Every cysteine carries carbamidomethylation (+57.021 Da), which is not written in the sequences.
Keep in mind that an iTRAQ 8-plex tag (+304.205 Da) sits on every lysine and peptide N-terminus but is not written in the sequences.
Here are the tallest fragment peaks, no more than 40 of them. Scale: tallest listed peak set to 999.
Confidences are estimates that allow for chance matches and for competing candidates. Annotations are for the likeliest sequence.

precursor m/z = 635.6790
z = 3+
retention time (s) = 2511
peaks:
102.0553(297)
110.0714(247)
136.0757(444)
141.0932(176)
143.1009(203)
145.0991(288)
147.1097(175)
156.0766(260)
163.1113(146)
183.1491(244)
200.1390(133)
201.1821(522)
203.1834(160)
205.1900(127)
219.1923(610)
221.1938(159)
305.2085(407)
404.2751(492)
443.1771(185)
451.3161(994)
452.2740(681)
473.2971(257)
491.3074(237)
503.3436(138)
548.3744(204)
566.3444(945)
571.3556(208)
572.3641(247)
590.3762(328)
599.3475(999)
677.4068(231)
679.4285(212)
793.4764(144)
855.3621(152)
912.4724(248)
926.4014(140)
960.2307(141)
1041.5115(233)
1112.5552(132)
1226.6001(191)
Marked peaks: y1 (451.3161), y2 (566.3444), y3 (679.4285), y4 (793.4764), b1 (452.2740), b2 (599.3475), b5 (912.4724), b6 (1041.5115), b7 (1112.5552), b8 (1226.6001), a2 (571.3556), internal PSEE (443.1771), immonium E (102.0553)
Peptide: FFPSEEANIDK - 0.99
PTMs: only the fixed ones | Molecular formula: C73[13C]14H133N19[15N]2O26 | Error: +0.6 ppm | Share of listed intensity explained: 44% | Bond coverage: 8 of 10 | Source protein: All-trans-retinol 13,14-reductase (C7M84_025350, A0A3R7MH19) | Order not shown by the fragments: P3-E5

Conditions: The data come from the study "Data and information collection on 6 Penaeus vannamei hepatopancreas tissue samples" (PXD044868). The sample material stems from Penaeus vannamei. Sample details: material: hepatopancreas; treatment: white spot syndrome virus infection; time: 12 h post infection. enzyme=trypsin. Recorded on Q Exactive HF.